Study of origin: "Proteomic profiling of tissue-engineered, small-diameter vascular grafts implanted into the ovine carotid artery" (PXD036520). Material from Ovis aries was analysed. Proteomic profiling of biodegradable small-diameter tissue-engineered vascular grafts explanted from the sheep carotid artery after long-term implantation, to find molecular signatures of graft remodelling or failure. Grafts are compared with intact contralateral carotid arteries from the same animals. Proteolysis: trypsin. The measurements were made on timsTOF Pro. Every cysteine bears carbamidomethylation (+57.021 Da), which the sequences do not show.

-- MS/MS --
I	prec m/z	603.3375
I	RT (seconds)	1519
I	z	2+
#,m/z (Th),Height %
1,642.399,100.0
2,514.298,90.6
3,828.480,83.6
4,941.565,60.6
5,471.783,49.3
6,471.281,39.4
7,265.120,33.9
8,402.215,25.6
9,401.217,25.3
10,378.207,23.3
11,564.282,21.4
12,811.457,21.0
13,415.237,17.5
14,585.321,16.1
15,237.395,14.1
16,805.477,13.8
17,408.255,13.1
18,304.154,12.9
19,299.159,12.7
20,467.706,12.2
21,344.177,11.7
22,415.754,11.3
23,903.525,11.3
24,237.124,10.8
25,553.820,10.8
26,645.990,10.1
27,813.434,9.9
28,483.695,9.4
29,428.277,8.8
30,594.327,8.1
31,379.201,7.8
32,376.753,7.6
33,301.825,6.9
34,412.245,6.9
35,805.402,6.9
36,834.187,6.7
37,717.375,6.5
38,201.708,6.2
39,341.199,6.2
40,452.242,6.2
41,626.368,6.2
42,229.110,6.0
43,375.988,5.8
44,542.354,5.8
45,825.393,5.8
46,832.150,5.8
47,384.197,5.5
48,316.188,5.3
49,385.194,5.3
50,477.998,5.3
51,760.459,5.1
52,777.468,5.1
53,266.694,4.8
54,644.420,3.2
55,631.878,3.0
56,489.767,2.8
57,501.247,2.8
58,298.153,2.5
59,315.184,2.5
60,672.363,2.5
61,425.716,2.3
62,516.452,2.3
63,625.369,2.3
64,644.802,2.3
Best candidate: TYIWKIPER (prob. 0.99)
Mods: none; Molecular formula: C58H88N14O14; Calculated mass: 1204.6604 Da; Intensity explained: 57%; Order not fixed by the main ion series: T1-Y2, P7-R9
Explained peaks: 237.124 = a2, 265.120 = b2, 315.184 = internal WK, 378.207 = b3, 384.197 = y3-NH3, 401.217 = y3, 471.281 = y7^2, 514.298 = y4, 564.282 = b4, 594.327 = prec-H2O^2, 625.369 = y5-NH3, 642.399 = y5, 777.468 = a6, 805.477 = b6, 811.457 = y6-NH3, 828.480 = y6, 941.565 = y7